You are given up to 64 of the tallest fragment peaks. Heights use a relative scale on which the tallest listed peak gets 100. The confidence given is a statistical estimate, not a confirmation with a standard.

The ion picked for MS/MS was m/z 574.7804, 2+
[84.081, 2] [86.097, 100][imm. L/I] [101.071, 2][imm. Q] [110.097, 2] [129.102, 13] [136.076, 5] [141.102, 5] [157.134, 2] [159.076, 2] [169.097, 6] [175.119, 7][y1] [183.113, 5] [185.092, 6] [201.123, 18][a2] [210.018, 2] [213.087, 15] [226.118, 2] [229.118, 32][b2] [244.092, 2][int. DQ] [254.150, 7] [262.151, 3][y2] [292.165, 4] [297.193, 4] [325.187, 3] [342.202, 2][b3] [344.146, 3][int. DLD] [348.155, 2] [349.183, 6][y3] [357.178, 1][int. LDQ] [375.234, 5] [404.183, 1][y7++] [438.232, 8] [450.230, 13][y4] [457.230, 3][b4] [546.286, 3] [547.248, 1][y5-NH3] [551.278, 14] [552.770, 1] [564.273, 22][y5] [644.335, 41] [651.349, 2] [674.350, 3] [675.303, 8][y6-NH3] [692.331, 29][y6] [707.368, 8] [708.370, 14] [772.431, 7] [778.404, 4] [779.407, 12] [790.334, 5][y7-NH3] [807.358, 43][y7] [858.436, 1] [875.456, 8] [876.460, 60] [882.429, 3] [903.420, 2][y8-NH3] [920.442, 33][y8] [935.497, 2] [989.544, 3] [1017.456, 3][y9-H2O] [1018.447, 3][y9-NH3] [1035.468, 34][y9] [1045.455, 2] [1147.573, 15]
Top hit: IDLDQNTSSR
Chance of being right: 99%
Not ruled out: none close
Modifications: none | Elemental formula: C45H77N15O20 | Intensity explained: 56% | Cleavages seen: 9 of 9 | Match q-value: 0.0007 | Protein's organism: Candidatus Nitrosocaldus | Specificity: one end was not made by the enzyme

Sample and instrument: Sample origin: Candidatus Nitrosocaldus cavascurensis. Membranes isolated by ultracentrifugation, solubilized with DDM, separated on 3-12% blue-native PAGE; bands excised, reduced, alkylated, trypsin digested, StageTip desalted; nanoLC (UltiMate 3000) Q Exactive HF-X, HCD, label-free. The enzyme used for digestion was trypsin. Where isotope peaks gave a fragment's charge, it was converted to its singly charged m/z.